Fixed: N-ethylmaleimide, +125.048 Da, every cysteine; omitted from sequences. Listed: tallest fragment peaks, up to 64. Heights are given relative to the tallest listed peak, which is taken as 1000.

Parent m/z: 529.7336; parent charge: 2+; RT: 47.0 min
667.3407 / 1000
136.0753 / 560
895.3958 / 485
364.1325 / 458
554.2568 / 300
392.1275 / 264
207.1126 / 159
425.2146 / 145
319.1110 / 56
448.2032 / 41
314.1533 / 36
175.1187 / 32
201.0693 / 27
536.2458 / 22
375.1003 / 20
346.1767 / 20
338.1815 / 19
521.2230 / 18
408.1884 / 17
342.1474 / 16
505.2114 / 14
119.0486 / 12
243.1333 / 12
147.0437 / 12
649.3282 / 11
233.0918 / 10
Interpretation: YCLESYR
Chance of being right: 99%
Also possible: none found
Elemental formula: C47H67N11O15S
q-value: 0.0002
Order not fixed by the main ion series: none
Annotated peaks:
667.3407 / 1000 y5
136.0753 / 560 Imm-Y
895.3958 / 485 y6
364.1325 / 458 a2
554.2568 / 300 y4
392.1275 / 264 b2
207.1126 / 159 ?
425.2146 / 145 y3
319.1110 / 56 ?
448.2032 / 41 y6++
314.1533 / 36 int(CL-CO)
175.1187 / 32 y1
201.0693 / 27 ?
536.2458 / 22 y4-H2O
375.1003 / 20 ?
346.1767 / 20 ?
338.1815 / 19 y2
521.2230 / 18 precursor-NH3++
408.1884 / 17 y3-NH3
342.1474 / 16 int(CL)
505.2114 / 14 b3
119.0486 / 12 ?
243.1333 / 12 int(LE)
147.0437 / 12 ?
649.3282 / 11 y5-H2O
233.0918 / 10 ?

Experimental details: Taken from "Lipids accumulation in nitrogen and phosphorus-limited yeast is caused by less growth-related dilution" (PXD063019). Organisms in this study: Yarrowia lipolytica and Rhodotorula toruloides. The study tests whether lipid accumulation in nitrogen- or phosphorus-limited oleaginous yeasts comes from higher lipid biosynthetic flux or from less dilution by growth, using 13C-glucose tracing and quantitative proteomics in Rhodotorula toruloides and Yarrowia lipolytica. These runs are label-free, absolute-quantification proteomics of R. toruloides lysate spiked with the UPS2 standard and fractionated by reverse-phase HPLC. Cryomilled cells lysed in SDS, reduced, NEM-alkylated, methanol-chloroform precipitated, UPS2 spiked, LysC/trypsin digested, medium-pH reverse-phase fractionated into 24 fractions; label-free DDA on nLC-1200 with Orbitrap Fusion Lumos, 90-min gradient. Experimental condition: strain: IFO0880; material: cells; method: label-free data-dependent acquisition, Orbitrap Fusion Lumos. Proteolysis was carried out with trypsin. The peptide ions were fragmented by HCD.